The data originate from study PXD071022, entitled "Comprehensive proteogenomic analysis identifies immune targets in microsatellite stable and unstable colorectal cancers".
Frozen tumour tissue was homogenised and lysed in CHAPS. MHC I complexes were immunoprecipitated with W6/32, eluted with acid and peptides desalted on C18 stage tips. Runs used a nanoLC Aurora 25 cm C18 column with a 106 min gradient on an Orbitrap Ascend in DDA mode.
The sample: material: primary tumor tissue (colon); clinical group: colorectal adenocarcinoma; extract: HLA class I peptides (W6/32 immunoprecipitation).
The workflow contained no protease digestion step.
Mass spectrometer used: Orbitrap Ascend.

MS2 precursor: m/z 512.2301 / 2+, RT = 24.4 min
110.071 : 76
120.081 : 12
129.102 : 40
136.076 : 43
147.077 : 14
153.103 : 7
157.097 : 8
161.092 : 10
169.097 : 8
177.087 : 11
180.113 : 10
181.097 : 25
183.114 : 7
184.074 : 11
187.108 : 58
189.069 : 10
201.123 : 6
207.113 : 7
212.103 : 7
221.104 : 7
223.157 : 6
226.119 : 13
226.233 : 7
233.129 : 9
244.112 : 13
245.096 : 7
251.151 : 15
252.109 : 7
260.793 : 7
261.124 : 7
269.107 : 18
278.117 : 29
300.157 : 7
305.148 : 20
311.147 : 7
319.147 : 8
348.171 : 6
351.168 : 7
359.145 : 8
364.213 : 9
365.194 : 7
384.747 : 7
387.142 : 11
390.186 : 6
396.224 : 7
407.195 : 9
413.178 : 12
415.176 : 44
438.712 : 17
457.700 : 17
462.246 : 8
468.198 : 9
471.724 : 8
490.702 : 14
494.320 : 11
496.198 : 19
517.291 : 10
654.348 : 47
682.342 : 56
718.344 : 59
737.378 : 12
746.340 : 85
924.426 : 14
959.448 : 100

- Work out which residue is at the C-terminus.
  Alanine (A)

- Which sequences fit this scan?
  M[+15.9949]PNHIHMGA
Estimated probability: 99%
Lower-ranked matches: n/a

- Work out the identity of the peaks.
  746.340: b6; 110.071: Imm-H; 718.344: a6; 682.342: b6-CH4SO; 415.176: y4; 278.117: y3; 181.097: b2-CH4SO; 305.148: b5^2+; 496.198: b4; 438.712: y8^2+; 147.077: y2; 462.246: int(PNHI); 365.194: int(NHI); 245.096: b2; 390.186: y7^2+